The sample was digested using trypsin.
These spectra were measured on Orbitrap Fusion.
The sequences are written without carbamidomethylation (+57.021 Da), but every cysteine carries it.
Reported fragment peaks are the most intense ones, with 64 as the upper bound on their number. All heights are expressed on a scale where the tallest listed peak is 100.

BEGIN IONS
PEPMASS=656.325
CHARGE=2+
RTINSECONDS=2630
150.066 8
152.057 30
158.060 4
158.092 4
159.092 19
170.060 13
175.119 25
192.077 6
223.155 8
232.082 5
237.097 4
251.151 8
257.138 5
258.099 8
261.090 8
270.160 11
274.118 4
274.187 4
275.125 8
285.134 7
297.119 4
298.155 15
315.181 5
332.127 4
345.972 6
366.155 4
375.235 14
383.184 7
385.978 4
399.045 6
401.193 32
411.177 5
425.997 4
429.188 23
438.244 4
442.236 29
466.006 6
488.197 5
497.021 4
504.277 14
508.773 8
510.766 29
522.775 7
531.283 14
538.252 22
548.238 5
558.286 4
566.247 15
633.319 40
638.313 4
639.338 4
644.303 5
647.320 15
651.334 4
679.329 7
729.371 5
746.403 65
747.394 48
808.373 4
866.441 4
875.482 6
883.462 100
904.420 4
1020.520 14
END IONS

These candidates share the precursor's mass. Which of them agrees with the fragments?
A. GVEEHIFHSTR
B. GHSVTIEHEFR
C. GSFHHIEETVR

Option C: GSFHHIEETVR.

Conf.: 99%
Interpreted peaks:
y1-NH3	158.092
y1	175.119
int HI-CO	223.155
int HI	251.151
int FH-CO	257.138
b3-H2O	274.118
y2	274.187
int HH	275.125
int FH	285.134
y3	375.235
a4	401.193
b4-H2O	411.177
b4	429.188
y7++	442.236
y4	504.277
y8++	510.766
a5	538.252
b5-H2O	548.238
b5	566.247
y5	633.319
prec-H2O++	647.320
a6	651.334
b6	679.329
y6-NH3	729.371
y6	746.403
b7	808.373
y7-NH3	866.441
y7	883.462
y8	1020.520